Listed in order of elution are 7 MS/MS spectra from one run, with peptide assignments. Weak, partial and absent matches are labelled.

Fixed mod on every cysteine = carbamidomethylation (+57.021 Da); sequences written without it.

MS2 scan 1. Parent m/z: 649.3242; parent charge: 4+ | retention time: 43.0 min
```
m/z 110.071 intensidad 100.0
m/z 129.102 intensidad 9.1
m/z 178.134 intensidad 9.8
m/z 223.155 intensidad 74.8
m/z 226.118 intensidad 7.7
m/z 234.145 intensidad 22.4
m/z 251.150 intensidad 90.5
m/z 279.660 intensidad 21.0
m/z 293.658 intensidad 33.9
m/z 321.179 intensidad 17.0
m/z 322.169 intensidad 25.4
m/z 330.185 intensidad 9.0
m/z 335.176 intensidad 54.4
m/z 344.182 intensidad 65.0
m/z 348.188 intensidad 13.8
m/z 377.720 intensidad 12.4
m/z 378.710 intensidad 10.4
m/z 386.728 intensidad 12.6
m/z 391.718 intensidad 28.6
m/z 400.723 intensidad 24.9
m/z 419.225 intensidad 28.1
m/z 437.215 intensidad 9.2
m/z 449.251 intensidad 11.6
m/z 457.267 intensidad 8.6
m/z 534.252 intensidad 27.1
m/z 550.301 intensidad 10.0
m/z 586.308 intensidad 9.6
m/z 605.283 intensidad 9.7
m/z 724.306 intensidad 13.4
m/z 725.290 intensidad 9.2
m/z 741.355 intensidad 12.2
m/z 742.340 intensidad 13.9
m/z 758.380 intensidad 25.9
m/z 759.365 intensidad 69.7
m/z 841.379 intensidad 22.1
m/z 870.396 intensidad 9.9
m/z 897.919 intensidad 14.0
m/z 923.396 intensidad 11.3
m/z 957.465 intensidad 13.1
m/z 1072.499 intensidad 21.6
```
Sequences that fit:
- HLPTHTLIAQDSAHNAQPQN(+0.98)ANSK (probable)
Formula: C109H172N36O38; Error: +1.7 ppm; Bonds covered: 13 of 23; Protein: site-specific DNA-methyltransferase (adenine-specific) (HCBAA847_1430, A0AAI8MMX6)
Marked peaks:
  110.07 H immonium
  129.10 y1-H2O
  223.16 a2
  226.12 internal-QP
  234.15 y2
  251.15 b2
  293.66 b5++
  335.18 b6-H2O++
  344.18 b6++
  348.19 y3
  391.72 b7-H2O++
  400.72 b7++
  419.23 y4
  437.22 internal-PTHT
  449.25 b4
  457.27 b8++
  534.25 y5
  550.30 internal-PTHTL
  586.31 b5
  605.28 y11++
  741.36 y7-H2O
  742.34 y7-NH3
  759.37 y7
  841.38 y16++
  870.40 y8-NH3
  897.92 y17++
  1072.50 y10

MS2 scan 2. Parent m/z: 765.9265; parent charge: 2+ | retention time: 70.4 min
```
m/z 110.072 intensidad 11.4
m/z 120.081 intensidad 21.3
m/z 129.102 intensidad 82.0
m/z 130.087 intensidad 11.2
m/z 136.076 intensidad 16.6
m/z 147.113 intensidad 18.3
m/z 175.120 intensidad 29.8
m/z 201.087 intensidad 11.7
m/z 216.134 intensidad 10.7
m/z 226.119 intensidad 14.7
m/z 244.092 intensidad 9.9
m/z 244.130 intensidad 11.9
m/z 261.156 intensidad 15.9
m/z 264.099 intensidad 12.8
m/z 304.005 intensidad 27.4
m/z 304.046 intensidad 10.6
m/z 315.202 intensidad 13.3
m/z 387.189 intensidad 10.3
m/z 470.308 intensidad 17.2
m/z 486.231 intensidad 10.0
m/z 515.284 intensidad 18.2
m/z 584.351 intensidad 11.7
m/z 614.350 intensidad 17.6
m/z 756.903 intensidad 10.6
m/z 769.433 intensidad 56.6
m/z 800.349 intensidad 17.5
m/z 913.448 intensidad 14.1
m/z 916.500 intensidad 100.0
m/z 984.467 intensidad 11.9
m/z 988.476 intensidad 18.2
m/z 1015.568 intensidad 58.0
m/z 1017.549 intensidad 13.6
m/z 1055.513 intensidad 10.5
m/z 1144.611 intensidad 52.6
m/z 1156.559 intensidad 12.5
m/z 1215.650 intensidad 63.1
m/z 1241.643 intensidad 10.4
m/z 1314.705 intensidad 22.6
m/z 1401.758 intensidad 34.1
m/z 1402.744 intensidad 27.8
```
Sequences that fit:
- KSVAEVFGQNPVVR at M+1 (confident)
Formula: C68H112N20O20; Bonds covered: 10 of 13; Protein: Flagellar M-ring protein (fliF, A0AAI8ML49)
Marked peaks:
  120.08 F immonium
  175.12 y1
  201.09 internal-AE
  216.13 b2
  315.20 b3
  387.19 internal-SVAE
  470.31 y4
  515.28 b5
  584.35 y5
  614.35 b6
  769.43 y7
  916.50 y8
  1015.57 y9
  1144.61 y10
  1215.65 y11
  1314.71 y12
  1401.76 y13

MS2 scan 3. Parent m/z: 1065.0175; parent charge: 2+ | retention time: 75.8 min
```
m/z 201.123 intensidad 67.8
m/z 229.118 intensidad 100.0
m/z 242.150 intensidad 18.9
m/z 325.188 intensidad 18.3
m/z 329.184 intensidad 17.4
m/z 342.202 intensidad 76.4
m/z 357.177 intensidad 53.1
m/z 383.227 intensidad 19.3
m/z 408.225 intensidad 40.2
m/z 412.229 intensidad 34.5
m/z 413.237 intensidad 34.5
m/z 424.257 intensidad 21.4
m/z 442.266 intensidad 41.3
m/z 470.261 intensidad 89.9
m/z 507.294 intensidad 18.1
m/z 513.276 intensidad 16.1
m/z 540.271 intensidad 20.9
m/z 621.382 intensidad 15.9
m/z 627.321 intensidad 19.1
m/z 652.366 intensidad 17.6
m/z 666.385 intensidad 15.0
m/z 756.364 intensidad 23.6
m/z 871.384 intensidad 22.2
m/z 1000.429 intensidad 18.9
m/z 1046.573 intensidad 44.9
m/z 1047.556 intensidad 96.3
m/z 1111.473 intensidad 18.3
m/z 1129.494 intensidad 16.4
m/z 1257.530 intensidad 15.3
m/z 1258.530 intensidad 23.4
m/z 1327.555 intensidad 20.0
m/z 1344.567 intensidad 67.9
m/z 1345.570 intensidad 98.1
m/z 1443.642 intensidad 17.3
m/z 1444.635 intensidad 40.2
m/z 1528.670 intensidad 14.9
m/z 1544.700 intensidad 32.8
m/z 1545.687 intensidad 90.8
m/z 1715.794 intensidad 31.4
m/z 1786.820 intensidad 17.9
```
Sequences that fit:
- DIIAGITVSEQEDENTHQK at M+2 (confident)
Formula: C88H143N25O36; Bonds covered: 14 of 18; Protein: Multifunctional fusion protein (rpoB, A0ABN0B7Z4)
Marked peaks:
  201.12 a2
  229.12 b2
  242.15 internal-IAG
  342.20 b3
  412.23 y3
  413.24 b4
  442.27 a5
  470.26 b5
  513.28 y4
  627.32 y5
  666.39 b7-H2O
  756.36 y6
  871.38 y7
  1000.43 y8
  1111.47 y9-NH3
  1257.53 y10
  1258.53 y10 M+1
  1327.56 y11-NH3
  1344.57 y11
  1345.57 y11 M+1
  1443.64 y12
  1444.64 y12 M+1
  1544.70 y13
  1715.79 b16

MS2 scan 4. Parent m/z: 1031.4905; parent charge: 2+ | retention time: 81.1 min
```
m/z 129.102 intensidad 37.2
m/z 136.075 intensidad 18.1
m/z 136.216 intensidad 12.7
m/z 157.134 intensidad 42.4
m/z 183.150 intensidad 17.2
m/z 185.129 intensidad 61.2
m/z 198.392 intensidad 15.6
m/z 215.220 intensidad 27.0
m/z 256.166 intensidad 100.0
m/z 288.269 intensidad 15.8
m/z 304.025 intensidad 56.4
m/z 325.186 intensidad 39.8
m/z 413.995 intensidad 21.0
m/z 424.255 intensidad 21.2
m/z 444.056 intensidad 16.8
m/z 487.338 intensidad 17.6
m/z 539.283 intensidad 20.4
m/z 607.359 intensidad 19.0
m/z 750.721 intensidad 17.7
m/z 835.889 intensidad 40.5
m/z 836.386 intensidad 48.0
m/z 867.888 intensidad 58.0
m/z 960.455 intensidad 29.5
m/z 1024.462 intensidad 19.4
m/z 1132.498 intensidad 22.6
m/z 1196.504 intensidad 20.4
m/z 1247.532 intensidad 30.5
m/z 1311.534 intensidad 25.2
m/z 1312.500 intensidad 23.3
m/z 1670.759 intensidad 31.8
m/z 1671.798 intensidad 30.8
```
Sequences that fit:
- ALAAPLNVN(+0.98)GDHSDM(+15.99)YLSR at M+1 (likely)
Marked peaks:
  136.08 Y immonium
  157.13 a2
  185.13 b2
  256.17 b3
  325.19 internal-PLN
  424.26 b5
  539.28 internal-PLNVN(+0.98)
  835.89 y15-CH4SO++
  836.39 y15-CH4SO++ M+1
  867.89 y15++
  960.46 y8-CH4SO
  1024.46 y8
  1132.50 y10-CH4SO
  1196.50 y10
  1247.53 y11-CH4SO
  1311.53 y11

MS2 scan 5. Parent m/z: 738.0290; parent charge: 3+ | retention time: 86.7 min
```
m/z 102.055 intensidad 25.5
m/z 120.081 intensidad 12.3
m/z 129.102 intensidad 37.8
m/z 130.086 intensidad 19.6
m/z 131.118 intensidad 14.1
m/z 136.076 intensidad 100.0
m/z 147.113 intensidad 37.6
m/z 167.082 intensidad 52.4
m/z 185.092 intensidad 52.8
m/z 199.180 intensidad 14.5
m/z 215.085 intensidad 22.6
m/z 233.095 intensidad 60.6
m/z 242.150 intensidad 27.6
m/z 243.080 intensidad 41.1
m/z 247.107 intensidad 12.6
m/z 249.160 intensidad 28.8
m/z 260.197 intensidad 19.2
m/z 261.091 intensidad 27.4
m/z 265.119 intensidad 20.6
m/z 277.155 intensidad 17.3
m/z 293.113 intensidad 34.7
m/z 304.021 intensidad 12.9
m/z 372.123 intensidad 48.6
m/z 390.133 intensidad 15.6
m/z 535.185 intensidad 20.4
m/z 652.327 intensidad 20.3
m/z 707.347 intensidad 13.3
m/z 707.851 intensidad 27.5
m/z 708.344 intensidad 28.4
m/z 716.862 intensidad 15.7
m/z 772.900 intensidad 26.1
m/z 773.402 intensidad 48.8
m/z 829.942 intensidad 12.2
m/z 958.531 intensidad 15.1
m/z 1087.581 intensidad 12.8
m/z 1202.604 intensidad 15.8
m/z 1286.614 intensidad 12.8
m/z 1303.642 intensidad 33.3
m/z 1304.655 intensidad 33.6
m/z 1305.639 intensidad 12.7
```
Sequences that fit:
- EMEYILQTDENDKNNLIK at M+2 (confident)
Formula: C94H152N24O35S; Bonds covered: 9 of 17
Marked peaks:
  102.06 a1
  129.10 y1-H2O
  130.09 y1-NH3
  136.08 Y immonium
  147.11 y1
  233.10 a2
  242.15 internal-LQ
  243.08 b2-H2O
  249.16 internal-YI-CO
  260.20 y2
  261.09 b2
  265.12 internal-EY-CO
  277.16 internal-YI
  293.11 internal-EY
  372.12 b3-H2O
  390.13 b3
  535.19 b4-H2O
  652.33 y11++
  707.35 y12-H2O++
  707.85 y12-NH3++
  772.90 y13++
  773.40 y13++ M+1
  958.53 y8
  1087.58 y9
  1202.60 y10
  1286.61 y11-NH3
  1303.64 y11
  1304.66 y11 M+1

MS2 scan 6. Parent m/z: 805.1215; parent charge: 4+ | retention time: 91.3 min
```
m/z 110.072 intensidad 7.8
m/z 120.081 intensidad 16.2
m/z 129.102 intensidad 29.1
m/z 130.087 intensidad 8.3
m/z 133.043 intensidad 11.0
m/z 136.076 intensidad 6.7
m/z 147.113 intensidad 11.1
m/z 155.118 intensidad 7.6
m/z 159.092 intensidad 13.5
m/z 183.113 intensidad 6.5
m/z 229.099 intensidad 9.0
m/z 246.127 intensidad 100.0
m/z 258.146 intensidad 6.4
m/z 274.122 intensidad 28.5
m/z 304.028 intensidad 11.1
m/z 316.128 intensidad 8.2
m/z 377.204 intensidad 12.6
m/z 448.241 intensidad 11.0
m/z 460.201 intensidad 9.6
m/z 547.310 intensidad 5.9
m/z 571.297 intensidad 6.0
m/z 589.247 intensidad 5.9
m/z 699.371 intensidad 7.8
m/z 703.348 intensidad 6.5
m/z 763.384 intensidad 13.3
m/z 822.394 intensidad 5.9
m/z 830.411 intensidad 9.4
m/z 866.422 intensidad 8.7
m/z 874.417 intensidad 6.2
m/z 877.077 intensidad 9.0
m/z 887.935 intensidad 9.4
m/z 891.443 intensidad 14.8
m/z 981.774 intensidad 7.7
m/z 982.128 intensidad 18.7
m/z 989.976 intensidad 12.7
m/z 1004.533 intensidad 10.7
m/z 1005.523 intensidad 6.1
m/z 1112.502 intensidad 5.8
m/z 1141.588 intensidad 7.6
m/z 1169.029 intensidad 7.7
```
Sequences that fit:
- CLWEYKNDEGFDFDKQHLQSEVATEK at M+1 (confident)
Formula: C142H206N36O48S; Bonds covered: 18 of 25; Protein: DUF262 domain-containing protein (HCBAA847_0939, A0AAI8MIL9)
Marked peaks:
  110.07 H immonium
  120.08 F immonium
  129.10 y1-H2O
  130.09 y1-NH3
  133.04 a1
  136.08 Y immonium
  147.11 y1
  159.09 W immonium
  246.13 a2
  258.15 y2-H2O
  274.12 b2
  316.13 internal-WE
  377.20 y3
  448.24 y4
  460.20 b3
  547.31 y5
  571.30 y10++
  589.25 b4
  699.37 y12++
  703.35 y18+++
  763.38 y7
  822.39 y21+++
  830.41 y14++
  874.42 y8-NH3
  887.94 y15++
  891.44 y8
  981.77 y24+++
  989.98 y17++
  1004.53 y9
  1141.59 y10
  1169.03 y20++

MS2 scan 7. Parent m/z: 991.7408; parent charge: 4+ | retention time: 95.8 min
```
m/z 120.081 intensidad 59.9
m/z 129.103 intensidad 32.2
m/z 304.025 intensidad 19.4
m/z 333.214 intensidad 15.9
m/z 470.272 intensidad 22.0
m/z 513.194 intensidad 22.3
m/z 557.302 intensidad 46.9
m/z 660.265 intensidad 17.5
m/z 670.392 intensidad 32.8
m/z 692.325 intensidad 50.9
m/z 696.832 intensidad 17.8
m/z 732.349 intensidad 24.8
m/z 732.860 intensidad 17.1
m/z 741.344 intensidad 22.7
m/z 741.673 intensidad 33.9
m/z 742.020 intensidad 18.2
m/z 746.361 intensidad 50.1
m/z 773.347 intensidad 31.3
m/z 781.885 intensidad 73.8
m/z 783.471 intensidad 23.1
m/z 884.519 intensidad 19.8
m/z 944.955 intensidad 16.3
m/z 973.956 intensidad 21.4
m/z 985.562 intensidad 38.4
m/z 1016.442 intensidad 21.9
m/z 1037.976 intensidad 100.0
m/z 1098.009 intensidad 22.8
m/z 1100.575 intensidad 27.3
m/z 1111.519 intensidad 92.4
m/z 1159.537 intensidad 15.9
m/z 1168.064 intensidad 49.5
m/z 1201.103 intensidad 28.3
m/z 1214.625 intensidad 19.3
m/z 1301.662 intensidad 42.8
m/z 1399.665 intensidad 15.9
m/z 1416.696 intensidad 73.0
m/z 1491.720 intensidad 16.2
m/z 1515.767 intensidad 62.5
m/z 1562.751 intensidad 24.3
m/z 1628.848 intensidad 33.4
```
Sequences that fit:
- KAQEYGSHDKTFVAPNDGEFIIVDSNDTTLLSHSVK at M+1 (confident)
Formula: C174H268N46O60; Bonds covered: 20 of 35
Marked peaks:
  120.08 F immonium
  129.10 y1-H2O
  333.21 y3
  470.27 y4
  513.19 internal-PNDGE
  557.30 y5
  660.27 internal-PNDGEF
  670.39 y6
  692.33 b19+++
  696.83 b12++
  741.34 b20+++
  741.67 b20+++ M+1
  746.36 b13++
  781.89 b14++
  783.47 y7
  884.52 y8
  944.96 b17++
  985.56 y9
  1016.44 b9
  1037.98 b19++
  1100.58 y10
  1111.52 b20++
  1159.54 b21-NH3++
  1168.06 b21++
  1201.10 y22++
  1214.63 y11
  1301.66 y12
  1399.67 y13-NH3
  1416.70 y13
  1491.72 b13
  1515.77 y14
  1562.75 b14
  1628.85 y15

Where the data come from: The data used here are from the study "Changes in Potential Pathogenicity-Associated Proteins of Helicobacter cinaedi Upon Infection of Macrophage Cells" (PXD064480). Species sampled: Helicobacter cinaedi CCUG 18818 = ATCC BAA-847. The sample: strain: ATCC BAA-847. The proteins were cleaved with trypsin. Measurements were performed with Q Exactive HF as the instrument.